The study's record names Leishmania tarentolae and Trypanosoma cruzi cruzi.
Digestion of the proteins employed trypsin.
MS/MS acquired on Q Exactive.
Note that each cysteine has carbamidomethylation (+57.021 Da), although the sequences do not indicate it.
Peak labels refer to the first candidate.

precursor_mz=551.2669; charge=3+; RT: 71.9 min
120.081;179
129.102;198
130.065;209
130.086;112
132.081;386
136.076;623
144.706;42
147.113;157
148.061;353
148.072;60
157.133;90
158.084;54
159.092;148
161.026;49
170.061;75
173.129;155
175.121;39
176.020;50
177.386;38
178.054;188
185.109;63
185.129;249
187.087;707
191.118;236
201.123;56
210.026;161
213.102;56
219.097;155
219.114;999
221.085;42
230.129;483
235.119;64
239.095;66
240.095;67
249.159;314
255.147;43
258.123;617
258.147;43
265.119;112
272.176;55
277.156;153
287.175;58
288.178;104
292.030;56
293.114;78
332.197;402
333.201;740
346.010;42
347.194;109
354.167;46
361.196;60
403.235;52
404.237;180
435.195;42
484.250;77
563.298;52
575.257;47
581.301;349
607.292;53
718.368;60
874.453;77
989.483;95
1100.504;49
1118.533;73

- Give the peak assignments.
  147.113: y1
347.194: y3
484.250: y4
581.301: y5
718.368: y6
874.453: y8
989.483: y9
1118.533: y10
258.123: b2
129.102: y1-H2O
130.086: y1-NH3
258.147: y2-H2O
563.298: y5-H2O
1100.504: y10-H2O
230.129: a2
136.076: imm(Y)
159.092: imm(W)

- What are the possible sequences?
  AWLYEDGVHPHAEK
Confidence: firm, 99%
Alternatives: nothing close

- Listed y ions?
  y1, y3, y4, y5, y6, y8, y9 and y10.

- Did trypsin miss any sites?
  No missed sites.

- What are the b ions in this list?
  b2.